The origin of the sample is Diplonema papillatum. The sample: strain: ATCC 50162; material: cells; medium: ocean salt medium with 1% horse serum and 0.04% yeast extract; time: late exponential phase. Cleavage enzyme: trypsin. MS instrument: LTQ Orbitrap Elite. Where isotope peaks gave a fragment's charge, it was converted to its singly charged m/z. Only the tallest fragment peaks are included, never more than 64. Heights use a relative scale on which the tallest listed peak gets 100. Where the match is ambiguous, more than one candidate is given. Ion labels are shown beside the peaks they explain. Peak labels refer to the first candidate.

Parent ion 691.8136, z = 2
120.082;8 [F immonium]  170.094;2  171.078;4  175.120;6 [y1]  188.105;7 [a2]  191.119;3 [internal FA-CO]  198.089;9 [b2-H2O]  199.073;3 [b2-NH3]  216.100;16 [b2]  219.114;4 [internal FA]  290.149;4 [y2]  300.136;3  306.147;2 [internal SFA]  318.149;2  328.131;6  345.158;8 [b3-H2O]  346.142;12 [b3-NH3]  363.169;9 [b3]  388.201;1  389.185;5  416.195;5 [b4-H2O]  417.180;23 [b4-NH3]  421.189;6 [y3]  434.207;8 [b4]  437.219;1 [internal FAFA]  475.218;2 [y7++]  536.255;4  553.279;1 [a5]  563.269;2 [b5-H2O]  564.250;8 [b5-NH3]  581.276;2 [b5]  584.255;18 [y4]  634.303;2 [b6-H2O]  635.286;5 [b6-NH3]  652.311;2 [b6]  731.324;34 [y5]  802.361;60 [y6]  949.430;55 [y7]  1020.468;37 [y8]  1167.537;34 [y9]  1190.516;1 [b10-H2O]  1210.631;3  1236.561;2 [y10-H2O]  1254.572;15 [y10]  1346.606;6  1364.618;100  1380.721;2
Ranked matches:
* QSFAFAFYMDR 99%
Modified residues: none | Calculated mass: 1381.6125 Da | Precursor mass error: +0.1 ppm | Cleavages seen: 10 of 10 | Protein: Elongation factor 1 alpha-like protein (C1K9U9) | Protein positions: 43-53 | Neutral mass: 1381.613 Da